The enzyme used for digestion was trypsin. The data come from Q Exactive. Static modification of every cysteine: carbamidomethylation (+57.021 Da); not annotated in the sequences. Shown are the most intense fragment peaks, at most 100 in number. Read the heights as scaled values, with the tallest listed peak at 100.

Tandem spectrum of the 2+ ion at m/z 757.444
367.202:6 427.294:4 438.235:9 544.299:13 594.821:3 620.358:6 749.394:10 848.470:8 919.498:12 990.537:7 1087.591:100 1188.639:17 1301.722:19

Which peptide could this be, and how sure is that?
LVLTPAAVEFLNAR, probability 99%

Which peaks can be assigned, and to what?
b4 427.294, y10++ 544.299, y11++ 594.821, y5 620.358, y6 749.394, y7 848.470, y8 919.498, y9 990.537, y10 1087.591, y11 1188.639, y12 1301.722

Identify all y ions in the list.
y5, y6, y7, y8, y9, y10, y11 and y12.

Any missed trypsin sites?
No, none.

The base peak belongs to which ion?
The peak at m/z 1087.591 is assigned to y10, which represents the last 10 residues (PAAVEFLNAR), charge 1+.

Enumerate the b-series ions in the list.
b4.